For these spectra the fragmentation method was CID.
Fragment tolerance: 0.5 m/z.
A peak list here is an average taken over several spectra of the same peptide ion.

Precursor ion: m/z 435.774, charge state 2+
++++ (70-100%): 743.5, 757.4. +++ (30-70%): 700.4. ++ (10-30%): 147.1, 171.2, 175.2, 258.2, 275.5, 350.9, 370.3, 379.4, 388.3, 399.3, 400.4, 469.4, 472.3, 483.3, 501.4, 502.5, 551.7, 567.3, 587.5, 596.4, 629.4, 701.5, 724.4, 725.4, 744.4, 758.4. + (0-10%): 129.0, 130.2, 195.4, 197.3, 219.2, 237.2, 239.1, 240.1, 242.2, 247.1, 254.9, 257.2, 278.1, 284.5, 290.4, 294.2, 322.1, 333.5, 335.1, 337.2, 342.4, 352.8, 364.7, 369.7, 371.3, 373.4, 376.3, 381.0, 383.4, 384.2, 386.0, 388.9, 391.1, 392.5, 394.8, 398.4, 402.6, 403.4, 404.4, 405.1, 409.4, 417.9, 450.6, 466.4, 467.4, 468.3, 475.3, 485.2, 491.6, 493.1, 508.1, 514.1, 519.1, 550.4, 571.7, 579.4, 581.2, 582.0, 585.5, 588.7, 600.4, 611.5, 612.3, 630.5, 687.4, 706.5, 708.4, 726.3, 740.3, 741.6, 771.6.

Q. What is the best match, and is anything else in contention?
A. {"IGAQLLQK": "very high, 99%"}

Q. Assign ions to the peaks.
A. y1+ = 147.1 | b2+ = 171.2 | b3+ = 242.2 | y2-H2O+ = 257.2 | y2-NH3+ = 258.2 | y6++ = 350.9 | b4+ or y3-H2O+ = 370.3 | y7++ = 379.4 | y3+ = 388.3 | b5+ = 483.3 | y4+ = 501.4 | b6-NH3+ = 579.4 | b6+ = 596.4 | y5+ = 629.4 | y5+ iso1 = 630.5 | y6+ = 700.4 | y6+ iso1 = 701.5 | b7-H2O+ = 706.5 | b7+ = 724.4 | b7+ iso1 = 725.4 | y7+ = 757.4 | y7+ iso1 = 758.4

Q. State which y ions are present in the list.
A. y1, y3, y4, y5, y6 and y7.

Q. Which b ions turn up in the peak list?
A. b2, b3, b5, b6 and b7.

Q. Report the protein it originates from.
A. Structural maintenance of chromosomes protein 2 (cut14, P41003), residues 561 to 568.